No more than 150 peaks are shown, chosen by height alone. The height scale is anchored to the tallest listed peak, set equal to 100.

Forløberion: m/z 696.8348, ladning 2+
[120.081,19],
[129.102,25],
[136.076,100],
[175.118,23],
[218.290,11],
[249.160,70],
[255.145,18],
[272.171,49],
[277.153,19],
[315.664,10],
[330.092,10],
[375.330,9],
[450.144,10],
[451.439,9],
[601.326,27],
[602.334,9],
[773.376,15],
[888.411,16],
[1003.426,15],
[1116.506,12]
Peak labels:
175.118 y1
272.171 y2
601.326 y5
773.376 y7
888.411 y8
1003.426 y9
1116.506 y10
277.153 b2
255.145 y2-NH3
249.160 a2
136.076 immonium Y
602.334 y5 13C
Rank 1: LYLDDGDSIEPR [99%]
Precursor mass error: -1.3 ppm; Explained intensity: 78%; Specificity: one end was not made by the enzyme

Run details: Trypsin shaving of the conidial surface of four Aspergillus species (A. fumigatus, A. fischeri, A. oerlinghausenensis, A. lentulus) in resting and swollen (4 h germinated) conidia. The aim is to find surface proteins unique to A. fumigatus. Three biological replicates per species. Enzyme: trypsin. Tandem mass spectra were obtained on Q Exactive HF.